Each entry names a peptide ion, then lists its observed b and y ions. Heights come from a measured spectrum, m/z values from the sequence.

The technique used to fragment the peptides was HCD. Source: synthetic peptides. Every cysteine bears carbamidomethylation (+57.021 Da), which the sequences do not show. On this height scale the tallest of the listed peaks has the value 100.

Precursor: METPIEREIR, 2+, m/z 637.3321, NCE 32
175.119	60	y1
261.090	34	b2
288.203	83	y2
362.138	5	b3
456.767	18	y7++
507.291	100	y8++
986.461	44	b8
1099.545	8	b9

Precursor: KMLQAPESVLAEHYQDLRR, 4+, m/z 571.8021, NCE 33
175.119	76	y1
222.656	34	y3++
251.146	5	b4++
260.143	2	b2
280.169	1	y4++
286.665	2	b5++
329.842	2	y7+++
331.220	2	y2
335.191	2	b6++
396.535	4	y9+++
425.730	5	y6++
434.230	12	y10+++
443.229	3	b8++
444.304	8	y3
494.260	26	y7++
501.285	7	b4
539.278	2	y13+++
558.781	18	y8++
572.323	100	b5
594.299	68	y9++
595.308	14	y15+++
650.841	76	y10++
700.376	18	y11++
719.369	2	y18+++
743.892	41	y12++
798.418	8	b7
799.406	10	b14++
808.413	19	y13++
850.453	2	y6
856.939	17	y14++
885.450	9	b8
892.458	6	y15++
984.518	5	b9

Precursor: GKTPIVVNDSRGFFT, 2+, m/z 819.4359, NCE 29
120.066	2	y1
186.124	80	b2
267.134	7	y2
287.171	53	b3
384.224	2	b4
471.224	1	y4
497.308	6	b5
584.328	1	b11++
596.377	7	b6
627.325	2	y5
676.354	34	y12++
686.373	3	b13++
695.445	3	b7
714.357	33	y6
726.878	13	y13++
759.907	7	b14++
790.925	1	y14++
809.488	1	b8
829.384	8	y7
924.515	3	b9
943.427	33	y8
1042.495	55	y9
1141.564	51	y10
1254.648	13	y11
1351.700	100	y12
1371.738	1	b13
1452.748	13	y13

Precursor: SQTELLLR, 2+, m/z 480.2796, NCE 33
175.119	18	y1
216.098	58	b2
288.203	14	y2
317.146	6	b3
372.734	1	y6++
401.287	22	y3
436.764	1	y7++
446.188	1	b4
514.371	33	y4
559.272	1	b5
643.414	30	y5
744.461	100	y6
872.520	1	y7

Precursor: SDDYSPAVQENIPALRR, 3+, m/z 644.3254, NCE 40
175.119	70	y1
203.066	86	b2
306.701	7	y5++
318.093	94	b3
331.220	3	y2
420.264	7	y7++
481.157	3	b4
484.785	5	y8++
548.815	12	y9++
598.349	19	y10++
612.394	24	y5
633.867	17	y11++
682.394	100	y12++
725.910	47	y13++
807.442	21	y14++
839.521	6	y7
864.955	9	y15++
968.564	5	y8
1096.622	6	y9

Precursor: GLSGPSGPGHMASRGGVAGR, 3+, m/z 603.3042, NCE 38
171.113	25	b2
175.119	22	y1
232.140	1	y2
258.145	7	b3
303.178	2	y3
315.166	2	b4
380.215	2	y8++
412.219	1	b5
415.733	10	y9++
459.267	2	y5
481.253	20	y10++
499.251	8	b6
516.289	13	y6
549.783	16	y11++
578.294	13	y12++
626.820	87	y13++
646.812	12	b14++
655.331	98	y14++
698.847	100	y15++
703.833	7	b16++
747.373	60	y16++
775.884	40	y17++
819.400	63	y18++

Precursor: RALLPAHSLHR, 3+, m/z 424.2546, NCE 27
175.119	36	y1
276.187	9	b5++
312.178	11	y2
325.180	48	y5++
341.230	12	b3
380.235	25	b7++
409.225	19	y7++
423.751	27	b8++
425.262	25	y3
454.314	60	b4
480.293	2	b9++
512.294	100	y4
548.822	7	b10++
557.828	3	y10++
622.404	91	b6
649.353	29	y5
720.390	10	y6
817.443	8	y7
959.578	4	b9